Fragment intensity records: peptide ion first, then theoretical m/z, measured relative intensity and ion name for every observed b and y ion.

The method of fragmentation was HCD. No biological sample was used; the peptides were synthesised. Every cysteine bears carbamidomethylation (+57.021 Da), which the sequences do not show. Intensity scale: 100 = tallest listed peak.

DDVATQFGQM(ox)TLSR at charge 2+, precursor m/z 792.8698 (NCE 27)
175.119 10 y1
231.061 15 b2
262.151 29 y2
330.130 68 b3
375.235 10 y3
401.167 39 b4
476.283 14 y4
478.237 3 y8^2
502.214 22 b5
542.266 8 y9^2
592.790 19 y10^2
623.318 16 y5
628.309 11 y11^2
630.273 10 b6
677.843 4 y12^2
751.377 13 y6
777.341 15 b7
808.398 95 y7
834.363 2 b8
955.467 100 y8
962.421 2 b9
1083.525 48 y9
1109.457 2 b10
1184.573 52 y10
1210.505 1 b11
1255.610 23 y11

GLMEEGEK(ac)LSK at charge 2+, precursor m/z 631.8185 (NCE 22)
147.113 8 y1
171.113 13 b2
234.145 20 y2
302.153 18 b3
347.229 10 y3
431.196 15 b4
481.245 4 y8^2
517.334 9 y4
546.766 100 y9^2
560.238 15 b5
603.308 3 y10^2
617.260 2 b6
646.377 6 y5
703.398 50 y6
746.303 4 b7
832.441 47 y7
916.408 7 b8
961.484 59 y8
1029.492 14 b9
1092.524 27 y9
1116.524 7 b10

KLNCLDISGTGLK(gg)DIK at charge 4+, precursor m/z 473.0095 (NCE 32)
147.113 59 y1
242.186 15 b2
258.634 5 b4^2
260.197 83 y2
309.184 4 y4^2
356.229 22 b3
365.727 5 y5^2
375.224 17 y3
394.237 10 y6^2
444.761 20 y7^2
472.747 17 b8^2
473.272 94 y8^2
516.260 85 b4
516.788 24 y9^2
573.330 10 y10^2
617.362 48 y4
730.446 22 y5
744.371 100 b6
787.467 71 y6
857.455 9 b7
888.515 16 y7
945.536 25 y8
1032.568 57 y9

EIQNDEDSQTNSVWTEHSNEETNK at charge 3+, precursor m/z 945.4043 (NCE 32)
147.113 17 y1
243.134 18 b2
261.156 36 y2
362.203 44 y3
371.193 23 b3
479.715 11 y8^2
485.235 5 b4
491.246 26 y4
544.236 4 y9^2
594.760 20 y10^2
600.262 11 b5
620.289 13 y5
687.800 54 y11^2
729.305 4 b6
734.332 25 y6
737.334 17 y12^2
780.850 20 y13^2
821.364 53 y7
837.871 25 y14^2
844.332 6 b7
888.395 56 y15^2
952.424 11 y16^2
958.422 68 y8
995.940 49 y17^2
1053.454 35 y18^2
1087.465 32 y9
1117.975 23 y19^2
1172.483 5 b20^2
1175.489 25 y20^2
1188.513 72 y10
1232.510 27 y21^2
1287.529 6 b22^2
1296.539 5 y22^2
1374.592 100 y11
1473.661 17 y12
1560.693 14 y13
1674.735 9 y14
1775.783 8 y15

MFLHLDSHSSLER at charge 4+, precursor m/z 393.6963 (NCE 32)
175.119 31 y1
279.116 3 b2
304.162 17 y2
364.688 16 y6^2
394.195 40 y10^3
408.204 27 y7^2
417.246 24 y3
431.890 7 y11^3
465.717 18 y8^2
480.913 5 y12^3
504.278 51 y4
522.259 30 y9^2
590.789 33 y10^2
591.310 100 y5
647.331 2 y11^2
728.369 7 y6
815.401 13 y7
930.428 23 y8
1043.512 12 y9

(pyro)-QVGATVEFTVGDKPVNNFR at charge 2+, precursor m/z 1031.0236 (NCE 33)
175.119 16 y1
211.108 4 b2
268.129 10 b3
322.187 9 y2
339.166 40 b4
436.230 7 y3
440.214 100 b5
523.773 5 y9^2
539.282 32 b6
550.273 16 y4
573.307 7 y10^2
623.831 10 y11^2
649.342 4 y5
668.325 22 b7
697.365 12 y12^2
746.394 91 y6
761.886 12 y13^2
811.420 8 y14^2
815.393 3 b8
861.944 3 y15^2
874.489 95 y7
916.441 3 b9
989.516 13 y8
1046.538 73 y9
1145.606 35 y10
1246.654 40 y11
1393.722 35 y12
1522.765 30 y13
1621.833 6 y14

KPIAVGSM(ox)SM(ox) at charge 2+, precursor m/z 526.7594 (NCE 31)
166.053 92 y1
226.155 19 b2
253.085 100 y2
339.239 45 b3
410.276 34 b4
509.345 80 b5
544.174 26 y5
800.433 37 b8
887.466 25 b9

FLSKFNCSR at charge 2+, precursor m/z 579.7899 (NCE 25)
175.119 5 y1
261.160 27 b2
262.151 1 y2
348.192 10 b3
406.198 14 y6^2
422.182 4 y3
449.714 100 y7^2
476.287 5 b4
506.256 26 y8^2
536.225 20 y4
623.355 5 b5
683.293 60 y5
737.398 3 b6
811.388 17 y6
898.420 76 y7
1011.504 2 y8

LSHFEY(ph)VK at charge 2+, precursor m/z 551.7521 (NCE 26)
147.113 8 y1
201.123 3 b2
246.181 2 y2
338.182 12 b3
451.694 100 y6^2
489.211 4 y3
495.210 41 y7^2
614.293 2 b5
618.253 10 y4
765.322 30 y5
857.323 4 b6
902.381 6 y6
956.391 6 b7

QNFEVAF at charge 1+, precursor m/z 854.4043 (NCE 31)
166.086 8 y1
237.123 13 y2
243.109 100 b2
390.177 70 b3
519.220 82 b4
618.288 15 b5
689.325 13 b6